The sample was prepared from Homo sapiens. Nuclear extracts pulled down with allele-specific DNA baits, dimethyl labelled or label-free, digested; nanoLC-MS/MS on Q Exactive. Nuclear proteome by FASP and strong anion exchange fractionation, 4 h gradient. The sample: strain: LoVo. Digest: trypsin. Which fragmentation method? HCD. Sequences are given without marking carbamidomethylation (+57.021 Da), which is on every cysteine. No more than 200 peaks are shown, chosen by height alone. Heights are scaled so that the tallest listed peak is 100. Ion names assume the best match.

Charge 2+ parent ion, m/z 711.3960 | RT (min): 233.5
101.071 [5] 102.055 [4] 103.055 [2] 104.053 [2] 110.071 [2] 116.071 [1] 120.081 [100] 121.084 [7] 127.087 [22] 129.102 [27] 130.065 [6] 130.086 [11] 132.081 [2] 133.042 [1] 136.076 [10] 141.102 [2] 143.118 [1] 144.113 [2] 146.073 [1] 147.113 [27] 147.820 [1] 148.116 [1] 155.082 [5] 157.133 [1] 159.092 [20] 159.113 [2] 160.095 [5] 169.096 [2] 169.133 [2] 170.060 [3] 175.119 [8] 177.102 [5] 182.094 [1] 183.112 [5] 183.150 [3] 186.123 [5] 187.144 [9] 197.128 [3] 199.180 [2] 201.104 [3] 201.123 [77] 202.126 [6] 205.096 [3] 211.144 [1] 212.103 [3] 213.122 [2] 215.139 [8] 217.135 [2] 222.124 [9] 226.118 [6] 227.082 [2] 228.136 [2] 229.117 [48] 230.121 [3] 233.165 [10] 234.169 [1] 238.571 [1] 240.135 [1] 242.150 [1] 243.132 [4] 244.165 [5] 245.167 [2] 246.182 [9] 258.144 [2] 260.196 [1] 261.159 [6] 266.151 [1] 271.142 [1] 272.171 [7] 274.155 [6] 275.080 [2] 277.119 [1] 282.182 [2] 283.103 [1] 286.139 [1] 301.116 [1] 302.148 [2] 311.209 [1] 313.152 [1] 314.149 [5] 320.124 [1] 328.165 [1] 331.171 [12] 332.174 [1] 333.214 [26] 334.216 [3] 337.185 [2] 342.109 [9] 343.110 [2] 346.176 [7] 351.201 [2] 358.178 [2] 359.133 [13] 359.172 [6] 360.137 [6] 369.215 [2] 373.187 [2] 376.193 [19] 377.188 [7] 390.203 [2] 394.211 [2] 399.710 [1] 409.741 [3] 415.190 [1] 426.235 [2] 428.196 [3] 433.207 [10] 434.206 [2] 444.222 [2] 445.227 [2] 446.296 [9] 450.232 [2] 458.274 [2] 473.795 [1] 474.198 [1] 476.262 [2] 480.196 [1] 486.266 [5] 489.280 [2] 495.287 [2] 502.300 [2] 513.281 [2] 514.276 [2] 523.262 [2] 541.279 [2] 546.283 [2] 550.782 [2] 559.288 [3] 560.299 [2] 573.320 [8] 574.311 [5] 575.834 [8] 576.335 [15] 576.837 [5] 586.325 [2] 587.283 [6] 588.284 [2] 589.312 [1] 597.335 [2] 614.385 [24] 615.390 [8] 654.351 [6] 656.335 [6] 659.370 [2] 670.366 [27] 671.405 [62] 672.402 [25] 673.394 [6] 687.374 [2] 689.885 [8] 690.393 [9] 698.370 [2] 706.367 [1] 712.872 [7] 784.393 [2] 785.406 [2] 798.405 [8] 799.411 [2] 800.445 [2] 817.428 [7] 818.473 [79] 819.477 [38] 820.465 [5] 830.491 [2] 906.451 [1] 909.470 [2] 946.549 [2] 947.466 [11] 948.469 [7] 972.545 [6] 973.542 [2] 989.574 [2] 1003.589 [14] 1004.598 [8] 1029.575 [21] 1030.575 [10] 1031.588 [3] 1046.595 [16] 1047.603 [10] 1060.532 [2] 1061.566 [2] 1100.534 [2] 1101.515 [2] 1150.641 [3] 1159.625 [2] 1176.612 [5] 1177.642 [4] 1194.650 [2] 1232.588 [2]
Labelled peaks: 147.11 is y(1) | 246.18 is y(2) | 333.21 is y(3) | 446.30 is y(4) | 614.39 is y(6) | 671.41 is y(7) | 818.47 is y(8) | 409.74 is y(8)^2 | 989.57 is y(9) | 495.29 is y(9)^2 | 1046.60 is y(10) | 597.34 is y(11)^2 | 229.12 is b(2) | 433.21 is b(4) | 376.19 is b(6)^2 | 1176.61 is b(11) | 129.10 is y(1)-H2O | 130.09 is y(1)-NH3 | 972.55 is y(9)-NH3 | 1029.58 is y(10)-NH3 | 358.18 is b(3)-H2O | 587.28 is b(5)-NH3 | 444.22 is b(8)-H2O^2 | 201.12 is a(2) | 127.09 is int. GP-CO | 141.10 is int. PA-CO | 155.08 is int. GP | 169.10 is int. PA | 177.10 is int. FG-CO | 205.10 is int. FG | 226.12 is int. GPA | 233.17 is int. LF-CO | 261.16 is int. LF | 282.18 is int. PAL | 302.15 is int. FGP | 369.22 is int. PALS | 373.19 is int. FGPA | 489.28 is int. LFGK[+43.0058] | 523.26 is int. FGK[+43.0058]F | 120.08 is immonium F | 121.08 is immonium F M+1 | 148.12 is y(1) M+1 | 202.13 is a(2) M+1 | 230.12 is b(2) M+1 | 234.17 is int. LF-CO M+1 | 334.22 is y(3) M+1 | 434.21 is b(4) M+1 | 588.28 is b(5)-NH3 M+1 | 615.39 is y(6) M+1 | 672.40 is y(7) M+1 | 819.48 is y(8) M+1 | 973.54 is y(9)-NH3 M+1 | 1030.58 is y(10)-NH3 M+1 | 1047.60 is y(10) M+1
Match: DLFGK[+43.0058]FGPALSVK
Confidence: 99%
Elemental formula: C67H104N16O18
Calculated monoisotopic mass: 1420.7715 Da
Precursor mass error: +4.2 ppm
Cleavages seen: 10 of 12
Precursor neutral mass: 1420.777 Da
Order not fixed by the main ion series: D1-L2, P8-A9